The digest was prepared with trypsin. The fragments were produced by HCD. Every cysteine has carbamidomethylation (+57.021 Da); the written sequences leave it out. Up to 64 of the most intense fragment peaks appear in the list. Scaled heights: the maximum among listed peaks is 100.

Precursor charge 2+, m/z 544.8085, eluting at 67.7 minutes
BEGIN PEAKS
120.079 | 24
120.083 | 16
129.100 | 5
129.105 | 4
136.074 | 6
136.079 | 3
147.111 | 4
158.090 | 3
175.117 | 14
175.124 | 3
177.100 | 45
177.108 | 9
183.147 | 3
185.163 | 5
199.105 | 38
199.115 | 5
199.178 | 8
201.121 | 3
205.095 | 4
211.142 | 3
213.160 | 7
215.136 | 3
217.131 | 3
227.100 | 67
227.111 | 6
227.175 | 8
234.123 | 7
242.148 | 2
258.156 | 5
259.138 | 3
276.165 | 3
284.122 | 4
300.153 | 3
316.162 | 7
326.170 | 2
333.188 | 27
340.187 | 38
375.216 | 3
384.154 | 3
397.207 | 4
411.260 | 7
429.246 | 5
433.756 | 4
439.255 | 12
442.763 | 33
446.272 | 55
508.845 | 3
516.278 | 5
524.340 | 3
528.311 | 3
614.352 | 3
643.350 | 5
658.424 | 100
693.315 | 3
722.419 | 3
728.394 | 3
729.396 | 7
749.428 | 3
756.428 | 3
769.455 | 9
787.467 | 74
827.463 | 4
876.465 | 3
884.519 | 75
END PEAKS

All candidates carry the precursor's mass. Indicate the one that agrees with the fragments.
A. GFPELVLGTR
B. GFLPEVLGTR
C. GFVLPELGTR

Pick A, GFPELVLGTR. The b and y ions that match come to 11 for A, 9 for B and 9 for C.

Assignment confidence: 99%
Marked peaks: 175.117 y1; 276.165 y2; 333.188 y3; 446.272 y4; 658.424 y6; 787.467 y7; 884.519 y8; 442.763 y8²⁺; 205.095 b2; 643.350 b6; 756.428 b7; 158.090 y1-NH3; 258.156 y2-H2O; 259.138 y2-NH3; 316.162 y3-NH3; 429.246 y4-NH3; 528.311 y5-NH3; 769.455 y7-H2O; 433.756 y8-H2O²⁺; 177.100 a2; 185.163 internal LV-CO; 199.105 internal PE-CO; 213.160 internal LV; 227.100 internal PE; 340.187 internal PEL; 439.255 internal PELV; 120.079 imm. F